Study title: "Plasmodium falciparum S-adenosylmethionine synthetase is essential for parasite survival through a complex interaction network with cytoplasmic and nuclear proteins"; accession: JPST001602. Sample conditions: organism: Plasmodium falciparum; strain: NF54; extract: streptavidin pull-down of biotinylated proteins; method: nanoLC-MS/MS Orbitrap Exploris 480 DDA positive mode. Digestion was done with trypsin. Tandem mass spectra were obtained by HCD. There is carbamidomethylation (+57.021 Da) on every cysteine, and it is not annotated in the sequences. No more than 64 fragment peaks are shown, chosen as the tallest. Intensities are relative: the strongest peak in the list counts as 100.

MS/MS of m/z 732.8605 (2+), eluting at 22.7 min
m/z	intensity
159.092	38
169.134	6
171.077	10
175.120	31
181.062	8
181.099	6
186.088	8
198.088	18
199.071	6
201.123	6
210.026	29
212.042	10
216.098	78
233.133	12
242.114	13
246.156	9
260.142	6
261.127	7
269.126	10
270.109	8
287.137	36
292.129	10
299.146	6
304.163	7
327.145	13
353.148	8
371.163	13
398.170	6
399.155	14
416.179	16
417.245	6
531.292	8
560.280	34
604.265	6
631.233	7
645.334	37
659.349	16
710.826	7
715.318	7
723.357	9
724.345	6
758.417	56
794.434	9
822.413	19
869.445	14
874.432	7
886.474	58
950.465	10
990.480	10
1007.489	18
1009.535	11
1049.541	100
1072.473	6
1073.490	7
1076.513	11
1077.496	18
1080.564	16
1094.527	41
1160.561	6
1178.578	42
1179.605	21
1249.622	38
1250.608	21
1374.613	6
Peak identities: y1 = 175.12, y2 = 304.16, y3 = 417.25, y4 = 531.29, y5 = 645.33, y6 = 758.42, y7 = 886.47, y8 = 1049.54, y9 = 1178.58, y10 = 1249.62, b2 = 216.10, b3 = 287.14, b4 = 416.18, y7-NH3 = 869.45, y9-H2O = 1160.56, b2-H2O = 198.09, b2-NH3 = 199.07, b3-H2O = 269.13, b3-NH3 = 270.11, b4-H2O = 398.17, b4-NH3 = 399.16, p-NH3++ = 724.35, int NA = 186.09, int YQ = 292.13
Proposed sequence: TNAEYQLNNIER
Match confidence: 99%
Other possibilities: none found
Error: +4.1 ppm | Intensity explained: 55% | Bond coverage: 10 of 11 | Measured neutral mass: 1463.706 Da | Residues the ladder does not order: T1-N2